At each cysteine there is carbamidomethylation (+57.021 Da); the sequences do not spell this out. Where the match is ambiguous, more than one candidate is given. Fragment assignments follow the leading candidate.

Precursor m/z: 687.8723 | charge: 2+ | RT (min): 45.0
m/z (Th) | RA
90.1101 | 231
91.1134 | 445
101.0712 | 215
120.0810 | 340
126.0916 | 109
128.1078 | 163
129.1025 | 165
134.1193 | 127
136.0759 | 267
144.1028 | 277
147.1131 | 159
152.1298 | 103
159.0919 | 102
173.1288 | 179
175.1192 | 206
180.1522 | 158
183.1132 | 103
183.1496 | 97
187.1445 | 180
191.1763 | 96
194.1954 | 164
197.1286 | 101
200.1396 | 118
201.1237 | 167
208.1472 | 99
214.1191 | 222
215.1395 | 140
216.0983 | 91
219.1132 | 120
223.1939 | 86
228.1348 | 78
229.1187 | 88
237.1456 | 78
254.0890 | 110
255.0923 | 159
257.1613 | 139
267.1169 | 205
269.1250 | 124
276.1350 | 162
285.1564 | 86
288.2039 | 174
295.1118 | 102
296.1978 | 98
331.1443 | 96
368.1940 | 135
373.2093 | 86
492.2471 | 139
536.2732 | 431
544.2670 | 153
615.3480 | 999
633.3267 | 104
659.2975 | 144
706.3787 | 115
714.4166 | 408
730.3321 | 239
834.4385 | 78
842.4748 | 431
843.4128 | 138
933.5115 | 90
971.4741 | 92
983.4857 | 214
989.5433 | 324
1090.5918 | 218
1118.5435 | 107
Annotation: immonium Q 101.0712 | immonium F 120.0810 | a(2) 129.1025 | y(1) 175.1192 | b(3) 214.1191 | a(4) 257.1613 | b(4) 285.1564 | y(2) 288.2039 | b(5)-H2O 368.1940 | y(5) 615.3480 | y(6) 714.4166 | y(7) 842.4748 | y(8) 989.5433 | y(9) 1090.5918
Suggested sequence: VGGATFQVPTEIR (0.99)
Formula: C61H99N17O19 | Backbone bonds with an ion: 8 of 12 | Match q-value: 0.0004

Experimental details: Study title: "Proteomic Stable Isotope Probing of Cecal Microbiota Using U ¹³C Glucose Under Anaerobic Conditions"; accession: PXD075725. Sample details: organism: mouse cecal microbiota; treatment: 100% U-13C glucose labelling; medium: deoxygenated M9 medium with 0.3 g/L sodium thioglycolate; setting: anaerobic incubation. Protein digestion was performed with trypsin. The peptide ions were fragmented by HCD; the mass spectrometer was Orbitrap Fusion Lumos.